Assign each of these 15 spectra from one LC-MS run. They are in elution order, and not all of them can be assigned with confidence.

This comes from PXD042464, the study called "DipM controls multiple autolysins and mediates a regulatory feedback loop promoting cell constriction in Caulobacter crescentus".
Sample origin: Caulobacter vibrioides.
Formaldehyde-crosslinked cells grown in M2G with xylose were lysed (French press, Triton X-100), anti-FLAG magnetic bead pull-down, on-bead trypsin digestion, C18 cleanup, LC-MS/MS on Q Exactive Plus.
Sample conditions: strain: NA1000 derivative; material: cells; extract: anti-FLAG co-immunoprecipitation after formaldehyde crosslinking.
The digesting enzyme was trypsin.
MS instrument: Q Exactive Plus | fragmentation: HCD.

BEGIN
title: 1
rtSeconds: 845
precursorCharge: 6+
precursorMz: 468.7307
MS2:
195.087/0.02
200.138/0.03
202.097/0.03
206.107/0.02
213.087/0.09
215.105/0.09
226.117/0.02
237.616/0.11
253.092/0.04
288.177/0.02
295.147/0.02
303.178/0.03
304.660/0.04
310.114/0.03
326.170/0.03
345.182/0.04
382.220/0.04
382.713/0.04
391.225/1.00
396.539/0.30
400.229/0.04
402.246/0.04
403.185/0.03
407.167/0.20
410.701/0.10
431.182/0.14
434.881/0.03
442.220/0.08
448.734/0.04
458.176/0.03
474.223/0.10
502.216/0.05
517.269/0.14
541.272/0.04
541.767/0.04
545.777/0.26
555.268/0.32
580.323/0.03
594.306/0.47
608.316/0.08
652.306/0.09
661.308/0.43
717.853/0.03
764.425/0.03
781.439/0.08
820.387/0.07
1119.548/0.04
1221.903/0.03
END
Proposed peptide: GRGC[Carbamidomethyl]APQRPEPDLADPGHDPQRPAGR (0.99)
Formula: C115H183N43O38S | Theoretical neutral mass: 2806.3430 Da | Matched intensity: 85% | From protein: Holdfast synthesis protein HfsA (hfsA, A0A0H3CCB5) | Neutral mass: 2806.341 Da | Specificity: one end was not made by the enzyme
Explained peaks: 303.178 is y3 | 400.229 is y4 | 781.439 is y7 | 391.225 is y7++ | 448.734 is y8++ | 517.269 is y9++ | 345.182 is y9+++ | 545.777 is y10++ | 594.306 is y11++ | 396.539 is y11+++ | 434.881 is y12+++ | 431.182 is b4 | 502.216 is b5 | 442.220 is b8++ | 295.147 is b8+++ | 555.268 is b10++ | 661.308 is b12++ | 717.853 is b13++ | 382.220 is y4-H2O | 764.425 is y7-NH3 | 382.713 is y7-NH3++ | 652.306 is b12-H2O++ | 403.185 is a4 | 474.223 is a5 | 195.087 is int(GH) | 213.087 is int(PD) | 226.117 is int(PQ) | 253.092 is int(HD) | 310.114 is int(GHD) | 326.170 is int(PDL) | 407.167 is int(DPGH) | 608.316 is int(PQRPE)

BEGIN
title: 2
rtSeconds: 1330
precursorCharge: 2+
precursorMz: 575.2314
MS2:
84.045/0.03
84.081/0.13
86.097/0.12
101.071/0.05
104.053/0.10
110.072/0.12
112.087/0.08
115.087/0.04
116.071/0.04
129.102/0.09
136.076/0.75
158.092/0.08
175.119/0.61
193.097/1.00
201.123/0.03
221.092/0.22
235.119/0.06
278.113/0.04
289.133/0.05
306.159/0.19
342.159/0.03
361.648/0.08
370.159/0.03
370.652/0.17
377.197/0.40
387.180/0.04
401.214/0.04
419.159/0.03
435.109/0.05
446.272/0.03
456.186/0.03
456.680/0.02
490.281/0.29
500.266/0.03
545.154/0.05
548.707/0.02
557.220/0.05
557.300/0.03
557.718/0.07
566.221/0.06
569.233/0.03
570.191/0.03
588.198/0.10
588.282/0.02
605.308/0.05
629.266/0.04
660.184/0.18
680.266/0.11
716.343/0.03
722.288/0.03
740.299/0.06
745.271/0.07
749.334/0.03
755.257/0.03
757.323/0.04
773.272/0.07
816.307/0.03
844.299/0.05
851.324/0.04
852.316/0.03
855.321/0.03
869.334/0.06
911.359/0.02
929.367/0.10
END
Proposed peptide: GYGDQDLAMR plus an aluminium ion in place of three protons (+23.958 Da), site not determined (0.90)
From protein: Soluble lytic murein transglycosylase SdpA (sdpA, A0A0H3C7P1) | Neutral mass: 1148.448 Da
Explained peaks: 175.119 is y1 | 306.159 is y2 | 377.197 is y3 | 490.281 is y4 | 629.266 is y5 | 757.323 is y6 | 929.367 is y8 | 221.092 is b2 | 278.113 is b3 | 660.184 is b6 | 773.272 is b7 | 844.299 is b8 | 158.092 is y1-NH3 | 289.133 is y2-NH3 | 740.299 is y6-NH3 | 370.159 is y6-H2O++ | 370.652 is y6-NH3++ | 855.321 is y7-NH3 | 911.359 is y8-H2O | 456.186 is y8-H2O++ | 456.680 is y8-NH3++ | 755.257 is b7-H2O | 193.097 is a2 | 745.271 is a7 | 816.307 is a8 | 566.221 is p-H2O++ | 84.045 is imm. Q-NH3 | 86.097 is imm. L/I | 101.071 is imm. Q | 104.053 is imm. M | 112.087 is imm. R-NH3 | 136.076 is imm. Y

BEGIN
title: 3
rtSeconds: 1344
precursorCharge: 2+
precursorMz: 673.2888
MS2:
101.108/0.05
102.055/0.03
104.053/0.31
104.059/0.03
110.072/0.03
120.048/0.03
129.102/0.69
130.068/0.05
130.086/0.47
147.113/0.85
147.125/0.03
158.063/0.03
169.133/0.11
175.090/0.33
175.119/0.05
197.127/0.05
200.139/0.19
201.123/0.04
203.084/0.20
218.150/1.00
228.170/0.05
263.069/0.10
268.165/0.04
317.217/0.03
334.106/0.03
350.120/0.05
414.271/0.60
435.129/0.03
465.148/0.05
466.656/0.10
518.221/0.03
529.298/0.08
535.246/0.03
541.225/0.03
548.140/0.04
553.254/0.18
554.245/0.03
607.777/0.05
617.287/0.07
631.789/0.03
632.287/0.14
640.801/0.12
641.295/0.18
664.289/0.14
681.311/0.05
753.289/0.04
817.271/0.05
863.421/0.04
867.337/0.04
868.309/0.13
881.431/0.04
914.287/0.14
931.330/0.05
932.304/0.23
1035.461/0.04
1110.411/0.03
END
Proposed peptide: MAM[Oxidation]DSLQDPVAK plus an aluminium ion in place of three protons (+23.958 Da), site not determined (0.90)
From protein: Soluble lytic murein transglycosylase SdpA (sdpA, A0A0H3C7P1) | Neutral mass: 1344.563 Da
Explained peaks: 147.113 is y1 | 218.150 is y2 | 317.217 is y3 | 414.271 is y4 | 553.254 is y5 | 681.311 is y6 | 881.431 is y8 | 203.084 is b2 | 350.120 is b3 | 465.148 is b4 | 932.304 is b8 | 129.102 is y1-H2O | 130.086 is y1-NH3 | 200.139 is y2-H2O | 201.123 is y2-NH3 | 535.246 is y5-H2O | 863.421 is y8-H2O | 868.309 is b8-CH4SO | 914.287 is b8-H2O | 1110.411 is b10-H2O | 175.090 is a2 | 664.289 is p-H2O++ | 169.133 is int(PV-CO) | 197.127 is int(PV) | 263.069 is int(M[Oxidation]D) | 268.165 is int(PVA) | 334.106 is int(AM[Oxidation]D) | 101.108 is imm. K | 104.053 is imm. M

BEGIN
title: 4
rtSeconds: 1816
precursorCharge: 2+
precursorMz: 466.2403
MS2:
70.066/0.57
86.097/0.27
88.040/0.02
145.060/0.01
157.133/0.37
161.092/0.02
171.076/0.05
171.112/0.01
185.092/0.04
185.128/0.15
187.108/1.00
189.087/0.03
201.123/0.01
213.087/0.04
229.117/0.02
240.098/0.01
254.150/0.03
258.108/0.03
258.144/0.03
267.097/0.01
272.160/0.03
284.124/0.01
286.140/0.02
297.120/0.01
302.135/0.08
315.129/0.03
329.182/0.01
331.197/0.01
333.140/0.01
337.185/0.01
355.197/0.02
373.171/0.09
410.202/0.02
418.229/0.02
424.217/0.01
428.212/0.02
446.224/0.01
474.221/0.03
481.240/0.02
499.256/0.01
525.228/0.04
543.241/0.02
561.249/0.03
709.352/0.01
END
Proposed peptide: ALSTSGLDPA (0.45); else another sequence or form (0.55)
Neutral mass: 930.466 Da
Explained peaks: 187.108 is y2 | 302.135 is y3 | 185.128 is b2 | 272.160 is b3 | 284.124 is y3-H2O | 254.150 is b3-H2O | 355.197 is b4-H2O | 499.256 is b6-H2O | 157.133 is a2 | 145.060 is int(SG) | 161.092 is int(ST-CO) | 171.076 is int(ST-H2O) | 171.112 is int(GL) | 185.092 is int(DP-CO) | 189.087 is int(ST) | 201.123 is int(LS) | 213.087 is int(DP) | 229.117 is int(LD) | 258.144 is int(SGL) | 286.140 is int(GLD) | 333.140 is int(STSG) | 373.171 is int(SGLD) | 70.066 is imm. P | 86.097 is imm. L/I | 88.040 is imm. D

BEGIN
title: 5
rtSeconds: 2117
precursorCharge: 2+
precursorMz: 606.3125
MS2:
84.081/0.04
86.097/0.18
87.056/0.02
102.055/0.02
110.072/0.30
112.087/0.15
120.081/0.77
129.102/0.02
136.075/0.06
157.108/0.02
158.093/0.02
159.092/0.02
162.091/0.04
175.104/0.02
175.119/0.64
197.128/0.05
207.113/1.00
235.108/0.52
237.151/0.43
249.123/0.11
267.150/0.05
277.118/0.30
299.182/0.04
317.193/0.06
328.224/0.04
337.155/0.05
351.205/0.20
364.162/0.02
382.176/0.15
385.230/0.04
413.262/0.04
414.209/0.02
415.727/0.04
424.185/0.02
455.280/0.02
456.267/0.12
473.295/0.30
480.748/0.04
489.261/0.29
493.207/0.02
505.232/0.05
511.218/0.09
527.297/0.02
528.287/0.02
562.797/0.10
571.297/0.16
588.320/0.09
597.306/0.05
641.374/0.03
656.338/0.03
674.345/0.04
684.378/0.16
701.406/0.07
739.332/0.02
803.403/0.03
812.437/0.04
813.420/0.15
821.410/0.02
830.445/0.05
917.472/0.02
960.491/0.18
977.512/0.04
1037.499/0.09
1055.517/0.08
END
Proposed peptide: SFFELDAARR (0.99)
Formula: C54H82N16O16 | Theoretical neutral mass: 1210.6095 Da | Matched intensity: 81% | From protein: Soluble lytic murein transglycosylase SdpA (sdpA, A0A0H3C7P1) | Neutral mass: 1210.610 Da | Specificity: one end was not made by the enzyme
Explained peaks: 175.119 is y1 | 473.295 is y4 | 588.320 is y5 | 701.406 is y6 | 351.205 is y6++ | 830.445 is y7 | 415.727 is y7++ | 977.512 is y8 | 489.261 is y8++ | 562.797 is y9++ | 235.108 is b2 | 382.176 is b3 | 511.218 is b4 | 739.332 is b6 | 1037.499 is b9 | 157.108 is y1-H2O | 158.093 is y1-NH3 | 385.230 is y3-NH3 | 455.280 is y4-H2O | 456.267 is y4-NH3 | 571.297 is y5-NH3 | 684.378 is y6-NH3 | 812.437 is y7-H2O | 813.420 is y7-NH3 | 960.491 is y8-NH3 | 480.748 is y8-NH3++ | 364.162 is b3-H2O | 493.207 is b4-H2O | 207.113 is a2 | 597.306 is p-H2O++ | 249.123 is int(FE-CO) | 277.118 is int(FE) | 299.182 is int(AAR) | 414.209 is int(DAAR) | 424.185 is int(FFE) | 505.232 is int(FELD) | 86.097 is imm. L/I | 102.055 is imm. E | 112.087 is imm. R-NH3 | 120.081 is imm. F

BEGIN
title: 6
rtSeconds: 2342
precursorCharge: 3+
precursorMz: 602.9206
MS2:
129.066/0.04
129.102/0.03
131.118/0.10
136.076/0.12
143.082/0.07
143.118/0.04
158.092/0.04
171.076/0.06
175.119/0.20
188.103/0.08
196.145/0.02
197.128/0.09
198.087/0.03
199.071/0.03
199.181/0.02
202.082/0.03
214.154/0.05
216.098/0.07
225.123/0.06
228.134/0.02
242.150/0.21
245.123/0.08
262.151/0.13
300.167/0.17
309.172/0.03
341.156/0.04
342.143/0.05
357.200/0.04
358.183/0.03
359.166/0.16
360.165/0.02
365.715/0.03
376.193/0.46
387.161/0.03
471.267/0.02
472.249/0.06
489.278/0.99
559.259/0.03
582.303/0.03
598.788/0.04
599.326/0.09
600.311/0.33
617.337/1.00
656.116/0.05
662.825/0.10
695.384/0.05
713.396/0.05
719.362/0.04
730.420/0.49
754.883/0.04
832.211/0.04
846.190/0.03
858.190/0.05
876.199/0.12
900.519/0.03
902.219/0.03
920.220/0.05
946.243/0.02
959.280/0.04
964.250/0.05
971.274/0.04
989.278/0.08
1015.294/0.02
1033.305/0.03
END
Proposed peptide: NTDGSTDYGILQINSR with an iron(III) ion in place of three protons (+52.911 Da); the site is not settled (0.90)
From protein: Lysozyme C (LYZ, P00698) | Neutral mass: 1805.740 Da
Explained peaks: 175.119 is y1 | 262.151 is y2 | 376.193 is y3 | 489.278 is y4 | 617.337 is y5 | 309.172 is y5++ | 730.420 is y6 | 365.715 is y6++ | 900.519 is y8 | 216.098 is b2 | 964.250 is b9 | 158.092 is y1-NH3 | 245.123 is y2-NH3 | 358.183 is y3-H2O | 359.166 is y3-NH3 | 471.267 is y4-H2O | 472.249 is y4-NH3 | 599.326 is y5-H2O | 600.311 is y5-NH3 | 300.167 is y5-H2O++ | 713.396 is y6-NH3 | 357.200 is y6-NH3++ | 198.087 is b2-H2O | 199.071 is b2-NH3 | 946.243 is b9-H2O | 188.103 is a2 | 202.082 is int(NS) | 214.154 is int(LQ-CO) | 228.134 is int(IN) | 242.150 is int(LQ) | 136.076 is imm. Y

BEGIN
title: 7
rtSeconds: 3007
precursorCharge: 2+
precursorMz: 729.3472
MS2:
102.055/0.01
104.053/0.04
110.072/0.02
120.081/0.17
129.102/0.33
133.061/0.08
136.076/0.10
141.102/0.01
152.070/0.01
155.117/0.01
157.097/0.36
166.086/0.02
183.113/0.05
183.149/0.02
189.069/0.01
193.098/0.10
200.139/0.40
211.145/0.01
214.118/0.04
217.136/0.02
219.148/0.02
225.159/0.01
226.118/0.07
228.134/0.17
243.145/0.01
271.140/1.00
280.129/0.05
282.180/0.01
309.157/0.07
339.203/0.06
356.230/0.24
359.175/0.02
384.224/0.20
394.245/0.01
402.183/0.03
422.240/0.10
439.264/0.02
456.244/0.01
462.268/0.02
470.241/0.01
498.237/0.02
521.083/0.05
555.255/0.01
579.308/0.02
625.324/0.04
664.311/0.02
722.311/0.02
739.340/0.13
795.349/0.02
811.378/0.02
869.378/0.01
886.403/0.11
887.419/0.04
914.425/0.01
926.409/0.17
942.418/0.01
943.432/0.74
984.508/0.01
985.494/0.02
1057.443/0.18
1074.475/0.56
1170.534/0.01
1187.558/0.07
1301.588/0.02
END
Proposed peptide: none found
Neutral mass: 1456.680 Da

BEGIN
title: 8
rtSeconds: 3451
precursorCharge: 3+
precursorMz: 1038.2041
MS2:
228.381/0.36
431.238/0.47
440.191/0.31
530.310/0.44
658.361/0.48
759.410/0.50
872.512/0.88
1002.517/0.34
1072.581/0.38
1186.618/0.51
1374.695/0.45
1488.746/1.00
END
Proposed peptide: NSINTNSGALIALQNLNSTNAELTQVQQR (0.90)
Formula: C128H218N42O48 | Theoretical neutral mass: 3111.5909 Da | Matched intensity: 83% | Neutral mass: 3111.590 Da | Specificity: one end was not made by the enzyme
Explained peaks: 431.238 is y3 | 530.310 is y4 | 658.361 is y5 | 759.410 is y6 | 872.512 is y7 | 1072.581 is y9 | 1186.618 is y10 | 1374.695 is y12 | 1488.746 is y13

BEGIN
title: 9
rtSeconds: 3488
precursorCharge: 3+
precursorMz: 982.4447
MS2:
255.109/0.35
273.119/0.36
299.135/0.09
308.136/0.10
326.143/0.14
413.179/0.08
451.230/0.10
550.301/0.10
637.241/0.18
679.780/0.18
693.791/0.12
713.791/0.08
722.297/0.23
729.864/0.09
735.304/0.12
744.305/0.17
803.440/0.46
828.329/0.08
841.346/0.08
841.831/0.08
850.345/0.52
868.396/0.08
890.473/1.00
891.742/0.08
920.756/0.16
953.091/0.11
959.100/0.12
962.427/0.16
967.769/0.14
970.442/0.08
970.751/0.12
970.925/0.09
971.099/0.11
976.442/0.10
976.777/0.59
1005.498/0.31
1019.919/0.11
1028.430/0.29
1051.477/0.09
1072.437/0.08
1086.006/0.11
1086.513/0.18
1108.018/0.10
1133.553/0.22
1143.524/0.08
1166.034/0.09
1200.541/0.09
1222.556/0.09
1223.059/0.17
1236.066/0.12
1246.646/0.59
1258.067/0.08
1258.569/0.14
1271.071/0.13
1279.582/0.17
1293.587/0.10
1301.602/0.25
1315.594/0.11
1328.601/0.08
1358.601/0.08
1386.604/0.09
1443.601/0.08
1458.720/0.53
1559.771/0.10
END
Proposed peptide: unassigned
Neutral mass: 2944.312 Da

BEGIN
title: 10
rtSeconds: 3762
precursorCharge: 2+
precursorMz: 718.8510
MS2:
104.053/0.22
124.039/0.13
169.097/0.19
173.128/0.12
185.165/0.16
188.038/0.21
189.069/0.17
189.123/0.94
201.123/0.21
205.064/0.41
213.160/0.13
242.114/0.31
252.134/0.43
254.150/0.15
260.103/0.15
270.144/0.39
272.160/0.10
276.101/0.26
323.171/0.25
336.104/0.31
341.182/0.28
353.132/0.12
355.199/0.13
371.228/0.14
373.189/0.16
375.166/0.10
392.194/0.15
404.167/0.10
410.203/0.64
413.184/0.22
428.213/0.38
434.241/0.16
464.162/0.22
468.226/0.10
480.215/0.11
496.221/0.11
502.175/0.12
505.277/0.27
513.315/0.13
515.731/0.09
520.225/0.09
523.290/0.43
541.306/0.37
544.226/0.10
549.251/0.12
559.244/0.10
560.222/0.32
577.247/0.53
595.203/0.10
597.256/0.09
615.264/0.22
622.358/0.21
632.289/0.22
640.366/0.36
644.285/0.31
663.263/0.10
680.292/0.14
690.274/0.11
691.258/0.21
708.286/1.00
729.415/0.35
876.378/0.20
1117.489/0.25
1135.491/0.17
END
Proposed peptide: GM[Oxidation]MQLMPATASLVA (0.80); else GMM[Oxidation]QLMPATASLVA (0.20)
Same sequence; the site is what is uncertain.
From protein: Soluble lytic murein transglycosylase SdpA (sdpA, A0A0H3C7P1) | Neutral mass: 1435.687 Da
Explained peaks, taking the likeliest candidate: 189.123 is y2 | 729.415 is y8 | 205.064 is b2 | 336.104 is b3 | 464.162 is b4 | 577.247 is b5 | 708.286 is b6 | 876.378 is b8 | 1135.491 is b11 | 371.228 is y4-H2O | 560.222 is b5-NH3 | 644.285 is b6-CH4SO | 690.274 is b6-H2O | 691.258 is b6-NH3 | 1117.489 is b11-H2O | 549.251 is a5 | 680.292 is a6 | 252.134 is int(PAT-H2O) | 254.150 is int(ASL-H2O) | 270.144 is int(PAT) | 272.160 is int(ASL) | 341.182 is int(PATA) | 373.189 is int(MQL) | 428.213 is int(PATAS) | 520.225 is int(M[Oxidation]MQL) | 104.053 is imm. M

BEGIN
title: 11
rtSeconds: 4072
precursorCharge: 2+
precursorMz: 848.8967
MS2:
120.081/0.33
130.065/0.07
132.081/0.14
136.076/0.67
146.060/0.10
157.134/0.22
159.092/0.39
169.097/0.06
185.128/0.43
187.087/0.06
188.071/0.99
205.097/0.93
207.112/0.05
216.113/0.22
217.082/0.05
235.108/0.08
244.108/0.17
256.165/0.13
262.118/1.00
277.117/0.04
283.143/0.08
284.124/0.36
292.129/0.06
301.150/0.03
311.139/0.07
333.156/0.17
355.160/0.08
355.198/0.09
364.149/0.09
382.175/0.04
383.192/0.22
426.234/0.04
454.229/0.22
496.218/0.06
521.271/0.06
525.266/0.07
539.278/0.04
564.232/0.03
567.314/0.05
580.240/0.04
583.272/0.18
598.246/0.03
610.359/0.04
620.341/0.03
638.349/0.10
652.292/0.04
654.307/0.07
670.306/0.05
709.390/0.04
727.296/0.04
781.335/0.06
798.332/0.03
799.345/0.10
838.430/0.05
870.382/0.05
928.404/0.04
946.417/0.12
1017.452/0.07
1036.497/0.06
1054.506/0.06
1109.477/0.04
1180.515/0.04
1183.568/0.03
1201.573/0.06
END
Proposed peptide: ALAPADVAESEFYAGW (0.99)
Formula: C79H109N17O25 | Theoretical neutral mass: 1695.7781 Da | Matched intensity: 72% | From protein: Soluble lytic murein transglycosylase SdpA (sdpA, A0A0H3C7P1) | Neutral mass: 1695.779 Da | Specificity: one end was not made by the enzyme
Explained peaks: 205.097 is y1 | 262.118 is y2 | 333.156 is y3 | 496.218 is y4 | 185.128 is b2 | 256.165 is b3 | 539.278 is b6 | 638.349 is b7 | 709.390 is b8 | 838.430 is b9 | 1054.506 is b11 | 1201.573 is b12 | 187.087 is y1-H2O | 244.108 is y2-H2O | 521.271 is b6-H2O | 620.341 is b7-H2O | 1036.497 is b11-H2O | 1183.568 is b12-H2O | 157.134 is a2 | 610.359 is a7 | 169.097 is int(AP) | 207.112 is int(YA-CO) | 217.082 is int(ES) | 235.108 is int(YA) | 277.117 is int(EF) | 283.143 is int(FY-CO) | 284.124 is int(PAD) | 292.129 is int(YAG) | 311.139 is int(FY) | 355.160 is int(APAD) | 364.149 is int(SEF) | 382.175 is int(FYA) | 383.192 is int(PADV) | 454.229 is int(PADVA) | 583.272 is int(PADVAE) | 120.081 is imm. F | 136.076 is imm. Y | 159.092 is imm. W

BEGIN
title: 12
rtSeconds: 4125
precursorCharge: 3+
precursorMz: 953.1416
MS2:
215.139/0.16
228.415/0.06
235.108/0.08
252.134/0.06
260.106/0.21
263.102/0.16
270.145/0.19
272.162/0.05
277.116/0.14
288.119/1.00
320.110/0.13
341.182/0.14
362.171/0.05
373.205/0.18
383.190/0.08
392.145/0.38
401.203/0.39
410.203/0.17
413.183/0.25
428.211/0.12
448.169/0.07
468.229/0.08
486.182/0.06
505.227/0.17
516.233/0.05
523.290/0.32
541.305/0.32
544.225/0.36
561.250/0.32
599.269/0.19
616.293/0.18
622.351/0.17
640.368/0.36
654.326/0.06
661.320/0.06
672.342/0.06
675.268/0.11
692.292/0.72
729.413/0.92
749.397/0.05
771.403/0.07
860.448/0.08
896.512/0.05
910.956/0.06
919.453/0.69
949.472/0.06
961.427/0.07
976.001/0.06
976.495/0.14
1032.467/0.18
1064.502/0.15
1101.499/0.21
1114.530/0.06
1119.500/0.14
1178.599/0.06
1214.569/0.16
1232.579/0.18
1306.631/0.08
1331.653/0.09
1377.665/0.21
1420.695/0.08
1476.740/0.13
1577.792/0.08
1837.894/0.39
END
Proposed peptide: SAEILDFEIPYTVAEIDEAC[Carbamidomethyl]KATAAK via the M+2 peak (0.90)
Formula: C126H199N29O44S | Theoretical neutral mass: 2854.3946 Da | Matched intensity: 36% | From protein: Branched-chain-amino-acid aminotransferase (ilvE, A0A0H3CB77) | Neutral mass: 2856.403 Da (M+2 peak)
Explained peaks: 749.397 is y7 | 949.472 is y9 | 1064.502 is y10 | 1306.631 is y12 | 1377.665 is y13 | 1476.740 is y14 | 1577.792 is y15 | 1837.894 is y17 | 919.453 is y17++ | 976.001 is y18++ | 288.119 is b3 | 401.203 is b4 | 272.162 is y3-NH3 | 373.205 is y4-NH3 | 383.190 is b4-H2O | 362.171 is int(PYT) | 392.145 is int(DFE) | 505.227 is int(LDFE) | 661.320 is int(PYTVAE) | 976.495 is y18++ M+1

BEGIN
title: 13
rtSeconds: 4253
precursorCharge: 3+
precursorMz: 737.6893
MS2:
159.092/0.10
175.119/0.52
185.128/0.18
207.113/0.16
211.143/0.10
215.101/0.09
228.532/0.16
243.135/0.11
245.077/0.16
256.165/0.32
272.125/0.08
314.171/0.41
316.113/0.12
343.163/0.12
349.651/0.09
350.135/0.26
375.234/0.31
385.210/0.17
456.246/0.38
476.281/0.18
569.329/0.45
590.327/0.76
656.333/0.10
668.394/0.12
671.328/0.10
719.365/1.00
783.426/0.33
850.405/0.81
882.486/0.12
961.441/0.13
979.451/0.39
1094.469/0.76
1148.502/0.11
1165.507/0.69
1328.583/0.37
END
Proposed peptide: AALEALVDVYADEMENTTVR via the M+1 peak (0.90)
Formula: C94H152N24O35S | Theoretical neutral mass: 2209.0573 Da | Matched intensity: 90% | From protein: Short chain dehydrogenase (CCNA_01728, A0A0H3C836) | Neutral mass: 2210.046 Da (M+1 peak)
Explained peaks: 175.119 is y1 | 375.234 is y3 | 476.281 is y4 | 590.327 is y5 | 719.365 is y6 | 850.405 is y7 | 979.451 is y8 | 1094.469 is y9 | 1165.507 is y10 | 1328.583 is y11 | 256.165 is b3 | 385.210 is b4 | 456.246 is b5 | 569.329 is b6 | 668.394 is b7 | 783.426 is b8 | 882.486 is b9 | 961.441 is y8-H2O | 1148.502 is y10-NH3 | 185.128 is int(AL) | 215.101 is int(VD) | 243.135 is int(LE) | 245.077 is int(DE) | 314.171 is int(ALE) | 316.113 is int(ADE) | 350.135 is int(YAD)

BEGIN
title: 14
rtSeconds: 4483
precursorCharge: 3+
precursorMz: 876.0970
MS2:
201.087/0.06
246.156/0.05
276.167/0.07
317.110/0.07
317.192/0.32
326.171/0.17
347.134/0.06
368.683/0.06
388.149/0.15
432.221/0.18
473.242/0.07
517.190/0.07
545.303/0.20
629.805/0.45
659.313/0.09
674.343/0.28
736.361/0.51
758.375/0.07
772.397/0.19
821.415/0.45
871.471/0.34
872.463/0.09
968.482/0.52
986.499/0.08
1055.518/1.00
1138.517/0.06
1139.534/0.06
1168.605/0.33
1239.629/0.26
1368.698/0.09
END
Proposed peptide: IAQW[Dioxidation]QLVDSNAEALSFFELDAAR (0.85); else another sequence or form (0.15)
Formula: C117H176N30O39 | Theoretical neutral mass: 2625.2711 Da | Matched intensity: 74% | From protein: Soluble lytic murein transglycosylase SdpA (sdpA, A0A0H3C7P1) | Neutral mass: 2625.269 Da
Explained peaks: 246.156 is y2 | 317.192 is y3 | 432.221 is y4 | 545.303 is y5 | 674.343 is y6 | 821.415 is y7 | 968.482 is y8 | 1055.518 is y9 | 1168.605 is y10 | 1239.629 is y11 | 1368.698 is y12 | 659.313 is b5 | 772.397 is b6 | 871.471 is b7 | 986.499 is b8 | 201.087 is int(AE) | 317.110 is int(DSN) | 347.134 is int(QW[Dioxidation]) | 388.149 is int(DSNA)

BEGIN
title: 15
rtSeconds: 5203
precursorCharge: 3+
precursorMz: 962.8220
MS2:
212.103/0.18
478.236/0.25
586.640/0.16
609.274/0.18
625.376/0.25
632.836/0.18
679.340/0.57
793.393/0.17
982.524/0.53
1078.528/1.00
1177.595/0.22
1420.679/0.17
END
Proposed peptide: MPALLVLDEPNASLDQVGEVALMEAMK via the M+2 peak (0.85); else another sequence or form (0.15)
Formula: C125H210N30O41S3 | Theoretical neutral mass: 2883.4432 Da | Matched intensity: 77% | From protein: Type I protein secretion ATP-binding protein RsaD (rsaD, A0A0H3C5F7) | Neutral mass: 2885.444 Da (M+2 peak)
Explained peaks: 478.236 is y4 | 609.274 is y5 | 793.393 is y7 | 1078.528 is y10 | 1177.595 is y11 | 1420.679 is y13 | 625.376 is b6 | 982.524 is b9 | 212.103 is int(PN)